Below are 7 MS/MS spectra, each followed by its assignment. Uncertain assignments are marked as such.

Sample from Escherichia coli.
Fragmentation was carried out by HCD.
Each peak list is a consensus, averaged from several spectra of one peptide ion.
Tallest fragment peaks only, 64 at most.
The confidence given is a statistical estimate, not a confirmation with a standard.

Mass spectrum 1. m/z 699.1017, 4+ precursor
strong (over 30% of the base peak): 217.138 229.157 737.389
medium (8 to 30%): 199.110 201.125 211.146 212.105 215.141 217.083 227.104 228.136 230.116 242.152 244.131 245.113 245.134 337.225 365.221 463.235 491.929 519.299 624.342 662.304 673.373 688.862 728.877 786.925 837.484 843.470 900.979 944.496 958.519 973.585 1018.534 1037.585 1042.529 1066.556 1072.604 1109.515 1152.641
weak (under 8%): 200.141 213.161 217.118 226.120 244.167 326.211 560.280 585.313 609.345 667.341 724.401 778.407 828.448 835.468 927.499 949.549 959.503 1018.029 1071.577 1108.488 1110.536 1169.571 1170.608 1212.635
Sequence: LQSMMAPFSDLVPEVFRSPVSHYR (leaning, 75%); or LQSMMAPFSN(+0.98)LVPEVFRSPVSHYR (doubtful, 15%)
Ion assignments (best match): b2 242.152, y12+++ 491.929, internal-PFSDL 560.280, y10++ 624.342, b6 662.304, y11++ 688.862, y12-NH3++ 728.877, y12++ 737.389, y13-NH3++ 778.407, y13++ 786.925, y14++ 843.470, y15++ 900.979, y16++ 944.496, y17++ 1018.029, y17++ M+1 1018.534, y18++ 1066.556, b10 1108.488

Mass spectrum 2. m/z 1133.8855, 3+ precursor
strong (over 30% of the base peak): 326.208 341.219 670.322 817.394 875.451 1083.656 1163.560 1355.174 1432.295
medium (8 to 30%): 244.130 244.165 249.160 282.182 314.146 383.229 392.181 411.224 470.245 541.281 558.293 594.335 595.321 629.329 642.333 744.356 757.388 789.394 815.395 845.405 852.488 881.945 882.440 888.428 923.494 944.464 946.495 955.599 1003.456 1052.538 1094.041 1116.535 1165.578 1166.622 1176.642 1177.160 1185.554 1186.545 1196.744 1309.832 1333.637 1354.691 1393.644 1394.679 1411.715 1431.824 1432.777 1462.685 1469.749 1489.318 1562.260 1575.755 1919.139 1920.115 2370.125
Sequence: LYDADLPEYN(+0.98)VAVDRYADWVVVQEYAPPK (fairly confident, 90%)
Modified residues: deamidation on N10; Explained intensity: 20%; Protein: Ribosomal RNA large subunit methyltransferase K/L (rlmL, P75864); Organism: Escherichia coli; Stretches of unproven order: L1-Y2, A4-D5, P7-V20, V21-A26, P28-K29
Ion assignments: y2 244.165, a2 249.160, y3 341.219, b3 392.181, y5-NH3 558.293, y7-NH3 815.395, b20++ 1185.554, y23++ 1355.174, y24++ 1411.715, y27++ 1562.260, b20 2370.125

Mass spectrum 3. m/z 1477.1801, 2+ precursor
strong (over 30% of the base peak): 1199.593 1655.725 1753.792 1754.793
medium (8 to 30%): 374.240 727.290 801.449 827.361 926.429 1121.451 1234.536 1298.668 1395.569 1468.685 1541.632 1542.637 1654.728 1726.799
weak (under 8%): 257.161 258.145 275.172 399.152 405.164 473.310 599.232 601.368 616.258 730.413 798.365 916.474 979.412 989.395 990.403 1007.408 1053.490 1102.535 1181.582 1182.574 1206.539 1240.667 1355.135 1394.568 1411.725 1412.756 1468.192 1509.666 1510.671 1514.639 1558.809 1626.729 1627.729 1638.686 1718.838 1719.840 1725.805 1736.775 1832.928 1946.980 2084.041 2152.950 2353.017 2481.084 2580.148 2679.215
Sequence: MIC(+57.02)YGASSHN(+0.98)LC(+57.02)FLVPGEDAEQVVQK (confident, 99%)
Modified residues: carbamidomethylation on C3, deamidation on N10 and carbamidomethylation on C12; Explained intensity: 73%; Protein: Lysine-sensitive aspartokinase 3 (lysC, P08660); Organism: Escherichia coli; Stretches of unproven order: M1-I2, Y4-S8, N10-L11, G17-E18, Q25-K26
Ion assignments: y2-H2O 257.161, y2-NH3 258.145, y2 275.172, y3 374.240, internal-PGED 399.152, b3 405.164, y4 473.310, internal-PGEDAE 599.232, y5 601.368, y6 730.413, y7 801.449, y8 916.474, b16++ 926.429, a9 979.412, b9-H2O 989.395, b9-H2O M+1 990.403, b9 1007.408, y10 1102.535, y11-H2O 1181.582, y11-NH3 1182.574, y11 1199.593, y12 1298.668, y24++ 1355.135, b12 1395.569, y13 1411.725, p-H2O++ 1468.192, p-NH3++ 1468.685, a13 1514.639, b13 1542.637, y14 1558.809, a14 1627.729, b14-NH3 1638.686, b14 1655.725, y15 1718.838, y15 M+1 1719.840, a15 1726.799, b15-H2O 1736.775, b15 1754.793, y17 1946.980, y18 2084.041, b19 2152.950, b21 2353.017, b22 2481.084, b23 2580.148, b24 2679.215

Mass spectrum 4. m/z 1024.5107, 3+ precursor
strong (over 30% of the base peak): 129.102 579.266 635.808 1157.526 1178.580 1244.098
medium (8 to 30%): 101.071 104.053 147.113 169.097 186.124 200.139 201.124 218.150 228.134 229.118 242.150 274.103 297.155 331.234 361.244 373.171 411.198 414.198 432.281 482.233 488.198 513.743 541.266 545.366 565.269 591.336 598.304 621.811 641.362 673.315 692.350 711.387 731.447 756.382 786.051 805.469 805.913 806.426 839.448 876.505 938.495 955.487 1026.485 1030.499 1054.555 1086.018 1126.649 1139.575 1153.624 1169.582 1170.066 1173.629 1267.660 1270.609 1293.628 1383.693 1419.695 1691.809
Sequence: MLLQVMPAQNAQQDDFDHLATLTETIK (fairly confident, 90%)
Modified residues: none; Explained intensity: 36%; Protein: 33 kDa chaperonin (hslO, P0A6Y5); Organism: Escherichia coli; Stretches of unproven order: M1-Q4, P7-Q9, N10-D17, H18-L19, T21-L22, T23-E24, T25-I26
Ion assignments: imm. Q 101.071, imm. M 104.053, y1-H2O 129.102, y1 147.113, internal-PAQ 297.155, y3 361.244, internal-PAQN 411.198, internal-PAQNA 482.233, y5 591.336, y7 805.469, y8 876.505, y18++ 1030.499, y19-NH3++ 1086.018, y10 1126.649, y21-H2O++ 1169.582, y21-NH3++ 1170.066, y21++ 1178.580, y22++ 1244.098, y23++ 1293.628
Probable second peptide in the scan: DIANVKGEQVVNIGSQDMNDNVWLTLAK, 3+, precursor 1024.52. Ions: y2 218.150, b2 229.118, y3 331.234, b4 414.198, y4 432.281, y5 545.366, b6 641.362, y6 731.447, b9 955.487, b10 1054.555, b11 1153.624, y10 1173.629, b12 1267.660, y12 1419.695, y15 1691.809

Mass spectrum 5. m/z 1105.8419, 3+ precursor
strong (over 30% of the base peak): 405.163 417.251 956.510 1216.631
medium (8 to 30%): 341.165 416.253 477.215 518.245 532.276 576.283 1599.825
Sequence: M(+15.99)AWLATQENGEQVEHEETPYPLVDDLER (tentative, 60%); or other (tentative, 40%)
Ion assignments: b3-CH4SO 341.165, b3 405.163, y3 417.251, b4 518.245, y4 532.276, y8 956.510, y10 1216.631

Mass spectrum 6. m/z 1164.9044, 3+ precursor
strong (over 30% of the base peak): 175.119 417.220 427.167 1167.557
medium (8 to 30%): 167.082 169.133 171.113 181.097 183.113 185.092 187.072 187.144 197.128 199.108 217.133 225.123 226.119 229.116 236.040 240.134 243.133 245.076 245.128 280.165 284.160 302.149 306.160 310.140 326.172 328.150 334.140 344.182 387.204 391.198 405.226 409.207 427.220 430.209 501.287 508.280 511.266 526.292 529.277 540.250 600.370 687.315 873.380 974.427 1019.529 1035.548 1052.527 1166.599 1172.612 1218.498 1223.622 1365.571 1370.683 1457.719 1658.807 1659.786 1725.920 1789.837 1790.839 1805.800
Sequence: LN(+0.98)IVTETTDRELTTVM(+15.99)SNSFGFGGTNATLVMR (fairly confident, 85%); or other (doubtful, 15%)
Modified residues: deamidation on N2 and oxidation on M16; Explained intensity: 27%; Protein: 3-oxoacyl-[acyl-carrier-protein] synthase 1 (fabB, P0A953); Organism: Escherichia coli; Stretches of unproven order: L1-N2, I3-V15, S17-N18, G23-L29
Ion assignments: y1 175.119, b2 229.116, y2 306.160, internal-ELT-H2O 326.172, internal-VM(+15.99)S 334.140, internal-ELT 344.182, y3 405.226, y4-NH3 501.287, y10 1019.529, y11 1166.599, y12 1223.622, y13 1370.683, y14 1457.719, y16 1658.807, b31++ 1659.786, y17 1805.800

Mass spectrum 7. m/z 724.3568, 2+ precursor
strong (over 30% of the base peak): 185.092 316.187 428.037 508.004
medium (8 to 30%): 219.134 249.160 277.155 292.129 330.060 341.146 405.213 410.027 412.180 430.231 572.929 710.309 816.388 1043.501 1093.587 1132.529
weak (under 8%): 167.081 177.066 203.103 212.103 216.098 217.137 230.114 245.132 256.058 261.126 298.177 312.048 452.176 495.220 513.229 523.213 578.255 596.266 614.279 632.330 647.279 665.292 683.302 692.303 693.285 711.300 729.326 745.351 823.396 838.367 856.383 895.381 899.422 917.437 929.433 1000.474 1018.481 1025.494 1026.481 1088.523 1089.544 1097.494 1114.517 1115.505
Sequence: LYQPQDATTNPSL (confident, 99%)
Modified residues: none; Explained intensity: 59%; Protein: Transaldolase B (talB, P0A870); Organism: Escherichia coli; Stretches of unproven order: L1-Y2, P4-D6, S12-L13
Ion assignments: internal-PS-H2O 167.081, internal-PS 185.092, internal-TT 203.103, internal-NP 212.103, internal-TN 216.098, y2 219.134, a2 249.160, b2 277.155, internal-YQ 292.129, y3-H2O 298.177, y3 316.187, internal-PQD 341.146, b3 405.213, internal-PQDA 412.180, y4 430.231, internal-PQDAT 513.229, internal-PQDATT 614.279, y6 632.330, b6 745.351, b7 816.388, b8-H2O 899.422, b8 917.437, b9-H2O 1000.474, b9 1018.481, y10-H2O 1025.494, y10-NH3 1026.481, y10 1043.501, b10-H2O 1114.517, b10-NH3 1115.505, b10 1132.529